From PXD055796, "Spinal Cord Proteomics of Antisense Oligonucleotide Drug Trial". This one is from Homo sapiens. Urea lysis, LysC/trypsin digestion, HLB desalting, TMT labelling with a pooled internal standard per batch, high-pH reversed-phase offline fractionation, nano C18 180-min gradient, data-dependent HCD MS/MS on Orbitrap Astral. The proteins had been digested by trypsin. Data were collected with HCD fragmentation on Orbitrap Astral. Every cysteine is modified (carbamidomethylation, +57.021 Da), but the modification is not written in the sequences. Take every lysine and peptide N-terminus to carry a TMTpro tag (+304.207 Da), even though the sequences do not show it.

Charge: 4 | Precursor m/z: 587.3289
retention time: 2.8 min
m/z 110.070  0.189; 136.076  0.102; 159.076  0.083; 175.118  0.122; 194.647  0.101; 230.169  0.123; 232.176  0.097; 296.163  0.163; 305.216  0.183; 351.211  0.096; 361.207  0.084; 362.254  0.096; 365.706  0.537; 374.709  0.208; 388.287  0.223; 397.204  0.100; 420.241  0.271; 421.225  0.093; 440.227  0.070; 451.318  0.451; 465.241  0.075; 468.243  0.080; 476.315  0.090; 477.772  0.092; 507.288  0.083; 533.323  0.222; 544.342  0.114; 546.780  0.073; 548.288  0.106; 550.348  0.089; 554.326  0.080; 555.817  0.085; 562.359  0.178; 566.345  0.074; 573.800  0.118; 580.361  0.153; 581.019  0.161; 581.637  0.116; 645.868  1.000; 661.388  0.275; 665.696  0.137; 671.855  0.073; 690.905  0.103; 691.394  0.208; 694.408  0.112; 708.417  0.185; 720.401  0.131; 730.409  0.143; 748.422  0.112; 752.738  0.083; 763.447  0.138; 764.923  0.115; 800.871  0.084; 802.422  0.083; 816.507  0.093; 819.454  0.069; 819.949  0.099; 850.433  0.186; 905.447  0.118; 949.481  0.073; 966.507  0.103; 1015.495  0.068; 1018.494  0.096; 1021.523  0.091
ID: DLQSAEKEEQEK
Estimated probability: 99%
Mods: only the fixed ones
Molecular formula: C82[13C]21H171N19[15N]6O35
Monoisotopic mass: 2345.2896 Da
Precursor mass error: -1.3 ppm
Matched intensity: 31%
Cleavages seen: 9 of 11
Taxon: Homo sapiens
Ions assigned: 451.318 y1, 661.388 b3, 420.241 b1, 533.323 b2, 691.394 y3-NH3, 708.417 y3, 305.216 tag ion, 562.359 y2-H2O, 580.361 y2, 730.409 b4-H2O, 748.422 b4, 690.905 b7++, 966.507 y5, 819.949 b9++, 802.422 b5-NH3, 949.481 y5-NH3, 819.454 b5